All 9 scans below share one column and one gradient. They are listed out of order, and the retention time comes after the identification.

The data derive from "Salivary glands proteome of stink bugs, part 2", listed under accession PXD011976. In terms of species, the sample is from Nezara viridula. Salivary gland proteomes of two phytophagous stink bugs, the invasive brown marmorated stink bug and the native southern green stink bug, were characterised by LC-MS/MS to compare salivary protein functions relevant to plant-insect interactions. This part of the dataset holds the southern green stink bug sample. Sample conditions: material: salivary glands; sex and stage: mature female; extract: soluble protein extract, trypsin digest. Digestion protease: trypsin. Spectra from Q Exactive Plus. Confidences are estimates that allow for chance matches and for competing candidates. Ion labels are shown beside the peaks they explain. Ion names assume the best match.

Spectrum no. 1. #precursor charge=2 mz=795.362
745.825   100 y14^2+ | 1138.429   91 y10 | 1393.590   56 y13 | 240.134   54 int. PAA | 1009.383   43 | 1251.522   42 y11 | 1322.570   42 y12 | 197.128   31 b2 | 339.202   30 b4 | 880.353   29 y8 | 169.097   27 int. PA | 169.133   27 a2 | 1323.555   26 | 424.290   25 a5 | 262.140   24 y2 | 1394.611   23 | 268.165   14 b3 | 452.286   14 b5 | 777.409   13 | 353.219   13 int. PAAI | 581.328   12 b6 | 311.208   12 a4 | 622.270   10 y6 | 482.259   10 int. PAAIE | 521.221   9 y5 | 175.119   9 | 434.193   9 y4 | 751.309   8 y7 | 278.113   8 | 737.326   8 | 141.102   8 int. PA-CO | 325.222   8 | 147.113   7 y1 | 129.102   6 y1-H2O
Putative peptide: VPAAIEEEETSGDDK (firm)
Retention time: 19.6 min

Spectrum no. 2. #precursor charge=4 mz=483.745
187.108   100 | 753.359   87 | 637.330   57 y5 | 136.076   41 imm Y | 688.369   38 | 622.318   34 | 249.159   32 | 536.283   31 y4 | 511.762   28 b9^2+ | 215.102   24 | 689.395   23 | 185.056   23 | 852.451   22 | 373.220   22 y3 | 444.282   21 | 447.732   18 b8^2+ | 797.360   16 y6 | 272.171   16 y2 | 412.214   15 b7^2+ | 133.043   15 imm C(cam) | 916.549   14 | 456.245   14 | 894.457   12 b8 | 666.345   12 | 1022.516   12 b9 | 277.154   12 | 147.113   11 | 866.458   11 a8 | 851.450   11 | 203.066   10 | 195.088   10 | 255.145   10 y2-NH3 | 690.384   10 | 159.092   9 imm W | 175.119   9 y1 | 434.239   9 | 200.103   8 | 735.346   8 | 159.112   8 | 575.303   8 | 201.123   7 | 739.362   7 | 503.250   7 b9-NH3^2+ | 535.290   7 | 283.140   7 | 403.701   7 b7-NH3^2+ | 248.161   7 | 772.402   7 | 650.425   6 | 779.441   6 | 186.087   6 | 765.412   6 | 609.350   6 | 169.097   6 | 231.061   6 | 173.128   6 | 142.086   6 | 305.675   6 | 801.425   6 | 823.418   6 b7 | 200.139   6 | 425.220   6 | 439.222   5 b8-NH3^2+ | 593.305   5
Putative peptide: KHWSVNAAQIC(cam)TYTPR (firm)
Retention time: 27.4 min

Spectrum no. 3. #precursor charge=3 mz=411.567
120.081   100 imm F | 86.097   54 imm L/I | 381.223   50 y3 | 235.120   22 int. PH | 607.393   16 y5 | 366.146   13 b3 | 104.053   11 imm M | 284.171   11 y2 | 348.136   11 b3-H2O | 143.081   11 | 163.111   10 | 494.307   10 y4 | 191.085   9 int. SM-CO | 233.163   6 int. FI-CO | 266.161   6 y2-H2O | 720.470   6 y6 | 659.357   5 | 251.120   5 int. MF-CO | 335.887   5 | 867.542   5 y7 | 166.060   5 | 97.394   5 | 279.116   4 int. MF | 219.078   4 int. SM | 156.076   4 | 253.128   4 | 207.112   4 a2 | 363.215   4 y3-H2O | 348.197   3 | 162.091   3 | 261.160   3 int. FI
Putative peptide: FSMFILLPHK (firm)
Retention time: 49.7 min

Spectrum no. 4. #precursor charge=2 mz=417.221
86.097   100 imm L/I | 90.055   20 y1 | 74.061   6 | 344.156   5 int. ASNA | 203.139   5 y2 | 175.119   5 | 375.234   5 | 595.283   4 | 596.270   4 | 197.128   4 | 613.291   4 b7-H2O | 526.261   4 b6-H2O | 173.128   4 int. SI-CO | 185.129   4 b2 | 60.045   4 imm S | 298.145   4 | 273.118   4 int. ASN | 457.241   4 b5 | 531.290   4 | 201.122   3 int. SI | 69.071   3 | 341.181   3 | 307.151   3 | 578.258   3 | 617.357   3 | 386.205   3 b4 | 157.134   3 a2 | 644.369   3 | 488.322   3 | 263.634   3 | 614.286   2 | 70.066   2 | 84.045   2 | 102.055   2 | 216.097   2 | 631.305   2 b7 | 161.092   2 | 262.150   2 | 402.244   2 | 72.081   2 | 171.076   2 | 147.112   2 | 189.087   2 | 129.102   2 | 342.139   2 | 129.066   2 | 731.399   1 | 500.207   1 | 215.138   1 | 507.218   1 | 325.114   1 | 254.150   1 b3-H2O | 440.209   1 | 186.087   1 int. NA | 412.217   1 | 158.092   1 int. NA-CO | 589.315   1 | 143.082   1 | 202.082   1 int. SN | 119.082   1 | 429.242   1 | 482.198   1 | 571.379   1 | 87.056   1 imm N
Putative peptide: IASNASSIA (firm)
Retention time: 17.5 min

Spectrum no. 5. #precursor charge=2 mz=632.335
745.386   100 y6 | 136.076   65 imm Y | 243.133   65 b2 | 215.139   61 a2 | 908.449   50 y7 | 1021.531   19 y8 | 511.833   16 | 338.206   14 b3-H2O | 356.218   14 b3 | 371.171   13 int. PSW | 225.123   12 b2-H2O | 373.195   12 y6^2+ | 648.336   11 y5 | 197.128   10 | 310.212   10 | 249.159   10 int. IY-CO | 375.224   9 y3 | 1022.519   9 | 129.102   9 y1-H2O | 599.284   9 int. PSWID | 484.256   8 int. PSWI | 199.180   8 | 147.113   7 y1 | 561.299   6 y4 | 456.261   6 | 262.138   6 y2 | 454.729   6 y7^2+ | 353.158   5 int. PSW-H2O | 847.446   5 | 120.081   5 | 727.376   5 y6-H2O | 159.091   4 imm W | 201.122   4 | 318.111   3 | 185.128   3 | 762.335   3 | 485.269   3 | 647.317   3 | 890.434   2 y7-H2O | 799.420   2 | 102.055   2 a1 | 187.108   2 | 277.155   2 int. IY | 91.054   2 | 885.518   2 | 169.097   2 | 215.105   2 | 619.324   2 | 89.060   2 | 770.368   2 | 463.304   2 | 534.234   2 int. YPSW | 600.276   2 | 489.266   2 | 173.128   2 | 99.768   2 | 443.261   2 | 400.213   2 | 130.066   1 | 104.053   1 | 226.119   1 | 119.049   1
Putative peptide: ELIYPSWIDK (firm)
Retention time: 43.0 min

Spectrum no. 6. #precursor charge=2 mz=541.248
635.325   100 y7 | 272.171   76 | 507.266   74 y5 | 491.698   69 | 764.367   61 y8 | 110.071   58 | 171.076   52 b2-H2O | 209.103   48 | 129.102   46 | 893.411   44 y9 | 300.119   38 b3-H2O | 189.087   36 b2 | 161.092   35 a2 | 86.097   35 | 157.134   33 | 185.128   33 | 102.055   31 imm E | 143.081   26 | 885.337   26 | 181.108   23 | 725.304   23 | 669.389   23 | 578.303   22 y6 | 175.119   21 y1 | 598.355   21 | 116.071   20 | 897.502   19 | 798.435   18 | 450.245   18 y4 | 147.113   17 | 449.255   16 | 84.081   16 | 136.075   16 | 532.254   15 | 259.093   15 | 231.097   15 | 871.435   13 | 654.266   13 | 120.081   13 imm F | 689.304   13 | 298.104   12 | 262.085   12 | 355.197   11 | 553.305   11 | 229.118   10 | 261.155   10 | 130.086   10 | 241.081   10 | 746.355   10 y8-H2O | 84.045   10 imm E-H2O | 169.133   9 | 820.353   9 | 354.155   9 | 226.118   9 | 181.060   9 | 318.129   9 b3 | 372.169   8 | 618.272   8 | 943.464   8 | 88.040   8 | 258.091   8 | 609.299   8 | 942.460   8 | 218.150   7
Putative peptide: STEEGAGGFAR (firm)
Retention time: 15.1 min

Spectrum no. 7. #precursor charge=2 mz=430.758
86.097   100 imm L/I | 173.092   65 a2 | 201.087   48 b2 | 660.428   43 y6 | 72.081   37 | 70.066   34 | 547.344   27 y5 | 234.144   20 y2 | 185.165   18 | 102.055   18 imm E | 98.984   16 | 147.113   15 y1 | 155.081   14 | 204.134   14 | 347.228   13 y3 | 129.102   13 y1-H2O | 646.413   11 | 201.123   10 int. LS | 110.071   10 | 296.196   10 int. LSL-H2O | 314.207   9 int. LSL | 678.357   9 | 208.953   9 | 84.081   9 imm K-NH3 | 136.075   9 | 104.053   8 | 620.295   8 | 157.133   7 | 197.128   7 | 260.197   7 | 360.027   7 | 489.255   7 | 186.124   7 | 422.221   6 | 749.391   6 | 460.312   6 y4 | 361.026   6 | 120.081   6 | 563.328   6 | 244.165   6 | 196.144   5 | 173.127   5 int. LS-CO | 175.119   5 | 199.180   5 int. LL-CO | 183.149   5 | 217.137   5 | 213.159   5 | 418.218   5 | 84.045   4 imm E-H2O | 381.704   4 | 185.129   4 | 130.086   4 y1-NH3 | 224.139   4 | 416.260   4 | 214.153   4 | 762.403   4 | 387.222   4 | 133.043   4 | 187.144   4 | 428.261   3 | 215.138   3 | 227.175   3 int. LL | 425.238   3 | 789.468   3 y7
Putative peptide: AELSLLSK (firm)
Retention time: 28.5 min

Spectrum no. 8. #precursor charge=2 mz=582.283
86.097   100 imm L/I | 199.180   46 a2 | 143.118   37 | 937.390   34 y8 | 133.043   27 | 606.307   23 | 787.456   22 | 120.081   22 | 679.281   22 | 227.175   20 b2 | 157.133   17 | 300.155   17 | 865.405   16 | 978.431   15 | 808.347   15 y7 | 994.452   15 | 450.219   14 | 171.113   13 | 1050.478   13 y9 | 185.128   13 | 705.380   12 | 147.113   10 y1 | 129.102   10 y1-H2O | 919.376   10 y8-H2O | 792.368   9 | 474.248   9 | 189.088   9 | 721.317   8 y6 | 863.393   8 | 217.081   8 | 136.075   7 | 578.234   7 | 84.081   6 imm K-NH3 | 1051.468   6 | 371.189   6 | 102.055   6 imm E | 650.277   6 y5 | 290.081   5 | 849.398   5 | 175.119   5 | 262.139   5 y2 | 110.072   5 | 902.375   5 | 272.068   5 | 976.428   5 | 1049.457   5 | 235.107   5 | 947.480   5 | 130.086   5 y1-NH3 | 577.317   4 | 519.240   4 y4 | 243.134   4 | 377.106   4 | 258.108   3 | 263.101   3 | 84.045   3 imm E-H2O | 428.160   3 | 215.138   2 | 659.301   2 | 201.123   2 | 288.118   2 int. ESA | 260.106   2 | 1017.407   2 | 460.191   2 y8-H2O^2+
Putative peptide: ILESAMQEDK (firm)
Retention time: 19.0 min

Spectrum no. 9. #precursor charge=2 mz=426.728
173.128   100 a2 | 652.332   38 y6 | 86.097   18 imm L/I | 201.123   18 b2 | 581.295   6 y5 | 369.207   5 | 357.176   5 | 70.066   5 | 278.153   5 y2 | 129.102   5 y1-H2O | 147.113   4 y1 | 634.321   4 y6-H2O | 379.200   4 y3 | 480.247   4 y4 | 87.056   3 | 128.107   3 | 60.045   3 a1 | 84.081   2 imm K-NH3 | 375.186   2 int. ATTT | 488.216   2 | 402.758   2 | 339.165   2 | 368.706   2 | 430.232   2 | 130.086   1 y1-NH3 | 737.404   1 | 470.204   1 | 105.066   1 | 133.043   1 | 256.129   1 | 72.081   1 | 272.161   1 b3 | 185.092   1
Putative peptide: SIATTTMK (firm)
Retention time: 14.7 min